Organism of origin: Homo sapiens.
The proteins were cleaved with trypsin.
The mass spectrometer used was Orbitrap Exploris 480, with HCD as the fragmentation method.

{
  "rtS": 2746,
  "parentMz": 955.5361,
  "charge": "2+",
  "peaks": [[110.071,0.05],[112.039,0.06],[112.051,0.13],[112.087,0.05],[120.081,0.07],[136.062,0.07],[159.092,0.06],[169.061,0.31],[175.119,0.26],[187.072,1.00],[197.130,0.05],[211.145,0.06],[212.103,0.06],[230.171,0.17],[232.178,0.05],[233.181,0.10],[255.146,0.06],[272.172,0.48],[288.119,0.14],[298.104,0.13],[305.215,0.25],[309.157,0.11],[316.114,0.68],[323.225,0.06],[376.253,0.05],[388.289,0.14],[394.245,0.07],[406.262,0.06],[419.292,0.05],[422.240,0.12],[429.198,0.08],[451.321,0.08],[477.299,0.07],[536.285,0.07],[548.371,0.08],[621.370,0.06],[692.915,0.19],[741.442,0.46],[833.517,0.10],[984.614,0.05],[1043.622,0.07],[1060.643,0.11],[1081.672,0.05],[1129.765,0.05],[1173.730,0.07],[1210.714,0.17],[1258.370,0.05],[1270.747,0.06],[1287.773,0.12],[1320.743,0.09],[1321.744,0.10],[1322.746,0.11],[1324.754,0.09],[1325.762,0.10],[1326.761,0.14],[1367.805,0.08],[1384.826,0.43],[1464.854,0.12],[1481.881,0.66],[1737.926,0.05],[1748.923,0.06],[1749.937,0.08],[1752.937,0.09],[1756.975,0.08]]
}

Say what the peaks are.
[(175.12, "y1"), (272.17, "y2"), (833.52, "y4"), (1060.64, "y6"), (1173.73, "y7"), (1287.77, "y8"), (1384.83, "y9"), (692.92, "y9++"), (1481.88, "y10"), (741.44, "y10++"), (187.07, "b2"), (316.11, "b3"), (429.20, "b4"), (255.15, "y2-NH3"), (1043.62, "y6-NH3"), (1270.75, "y8-NH3"), (1367.81, "y9-NH3"), (1464.85, "y10-NH3"), (169.06, "b2-H2O"), (298.10, "b3-H2O"), (288.12, "a3"), (211.15, "LP internal"), (212.10, "PN internal"), (309.16, "PPN internal"), (422.24, "LPPN internal"), (536.29, "PPNIN internal"), (984.61, "PNINIK(+304.21) internal"), (112.09, "R-NH3 immonium"), (305.22, "tag ion")]

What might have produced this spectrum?
- (+42.01)-SGELPPNINIK(+304.21)EPR (0.99)

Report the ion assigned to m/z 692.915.
The m/z 692.915 peak is y9++, meaning the last 9 residues (PNINIKEPR), charge 2+.

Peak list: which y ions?
y1, y2, y4, y6, y7, y8, y9 and y10.

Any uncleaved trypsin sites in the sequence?
The missed-cleavage count is 1, with no cut after K11.